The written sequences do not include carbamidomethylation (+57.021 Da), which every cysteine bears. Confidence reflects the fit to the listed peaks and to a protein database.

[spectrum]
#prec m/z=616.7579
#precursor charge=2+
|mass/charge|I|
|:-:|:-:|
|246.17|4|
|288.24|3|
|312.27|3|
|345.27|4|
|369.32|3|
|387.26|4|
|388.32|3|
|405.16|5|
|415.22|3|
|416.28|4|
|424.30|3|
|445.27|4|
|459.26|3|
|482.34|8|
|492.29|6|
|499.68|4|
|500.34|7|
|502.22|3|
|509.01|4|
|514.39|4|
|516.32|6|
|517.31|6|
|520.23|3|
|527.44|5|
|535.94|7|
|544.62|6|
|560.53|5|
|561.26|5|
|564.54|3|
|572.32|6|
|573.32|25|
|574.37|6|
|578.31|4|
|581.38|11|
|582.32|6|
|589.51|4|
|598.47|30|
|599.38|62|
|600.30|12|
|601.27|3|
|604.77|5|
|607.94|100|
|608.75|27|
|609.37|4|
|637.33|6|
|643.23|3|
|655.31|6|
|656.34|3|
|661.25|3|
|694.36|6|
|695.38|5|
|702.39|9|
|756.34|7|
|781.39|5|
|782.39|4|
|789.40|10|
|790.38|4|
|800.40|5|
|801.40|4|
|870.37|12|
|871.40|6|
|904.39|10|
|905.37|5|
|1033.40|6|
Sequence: SGSMNTYDETK (very high, 99%)
Calculated mass: 1231.5027 Da
Share of listed intensity explained: 34%
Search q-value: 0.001
Protein's organism: Magallana gigas
Precursor neutral mass: 1231.501 Da
Ions assigned: b4-H2O 345.27, b5-H2O 459.26, y4 492.29, b6-NH3 561.26, y10++ 573.32, b6 578.31, parent-H2O++ 607.94, y5-H2O 637.33, y5 655.31, y5 M+1 656.34, y6 756.34, y7 870.37, y7 M+1 871.40

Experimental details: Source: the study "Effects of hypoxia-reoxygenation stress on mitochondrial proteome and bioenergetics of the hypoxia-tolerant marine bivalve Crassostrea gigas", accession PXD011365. Sample from Magallana gigas. The sample: material: gill mitochondria; extract: phosphoprotein-enriched mitochondrial proteins. Proteolysis: trypsin. Fragment m/z values are accurate only to about 0.5.